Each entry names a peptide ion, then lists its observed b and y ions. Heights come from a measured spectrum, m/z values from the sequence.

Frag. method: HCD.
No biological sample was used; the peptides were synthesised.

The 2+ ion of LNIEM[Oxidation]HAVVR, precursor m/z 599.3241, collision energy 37
175.12 <37> y1
228.13 <100> b2
274.19 <13> y2
291.18 <10> y5++
341.22 <8> b3
364.70 <8> y6++
373.26 <14> y3
429.22 <4> y7++
444.29 <31> y4
470.26 <5> b4
485.76 <15> y8++
542.78 <10> y9++
581.35 <43> y5
728.39 <21> y6
857.43 <34> y7
970.51 <9> y8
1084.56 <7> y9

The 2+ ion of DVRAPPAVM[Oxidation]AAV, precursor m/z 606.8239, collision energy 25
118.09 <2> y1
189.12 <6> y2
260.16 <5> y3
371.20 <3> b3
403.73 <12> b8++
407.20 <5> y4
442.24 <5> b4
477.25 <100> b9++
506.26 <1> y5
512.77 <92> b10++
539.29 <2> b5
548.28 <38> b11++
674.35 <2> y7
707.38 <11> b7
771.41 <3> y8
806.45 <25> b8
953.49 <12> b9
1024.52 <6> b10
1095.56 <2> b11

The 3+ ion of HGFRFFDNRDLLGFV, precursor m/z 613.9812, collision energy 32
118.09 <18> y1
195.09 <3> b2
265.15 <14> y2
322.18 <1> y3
396.70 <1> b6++
454.21 <9> b7++
498.26 <2> b4
589.29 <1> b9++
646.80 <22> b10++
703.34 <10> b11++
759.88 <15> b12++
788.39 <100> b13++
823.43 <5> y13++
851.94 <29> y14++
861.93 <32> b14++
907.42 <11> b7
933.52 <5> y8

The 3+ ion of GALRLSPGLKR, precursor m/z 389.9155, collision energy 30
129.07 <14> b2
175.12 <35> y1
199.63 <9> b4++
237.16 <7> y4++
285.69 <86> y5++
299.69 <8> b6++
303.21 <23> y2
329.21 <18> y6++
398.25 <33> b4
416.30 <22> y3
463.80 <15> y8++
473.32 <93> y4
511.34 <16> b5
520.34 <80> y9++
555.86 <11> y10++
570.37 <100> y5
598.37 <61> b6
752.44 <17> b8

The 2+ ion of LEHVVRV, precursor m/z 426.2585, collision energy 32
243.13 <8> b2
274.19 <13> y2
305.20 <100> y5++
367.72 <2> b6++
369.72 <11> y6++
373.26 <47> y3
380.19 <14> b3
472.32 <64> y4
479.26 <2> b4
609.38 <53> y5
738.43 <15> y6

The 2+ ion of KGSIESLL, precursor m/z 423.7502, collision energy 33
132.10 <100> y1
186.12 <5> b2
245.19 <9> y2
258.14 <4> b5++
273.16 <7> b3
301.66 <3> b6++
386.24 <19> b4
515.28 <25> b5
602.31 <73> b6
715.40 <40> b7

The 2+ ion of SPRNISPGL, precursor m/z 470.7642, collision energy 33
132.10 <7> y1
185.09 <4> b2
189.12 <4> y2
284.66 <3> b5++
286.18 <82> y3
328.18 <7> b6++
341.19 <4> b3
373.21 <6> y4
376.71 <4> b7++
405.22 <2> b8++
427.25 <2> y8++
455.24 <10> b4
568.32 <19> b5
655.35 <100> b6
756.44 <2> y7
809.43 <23> b8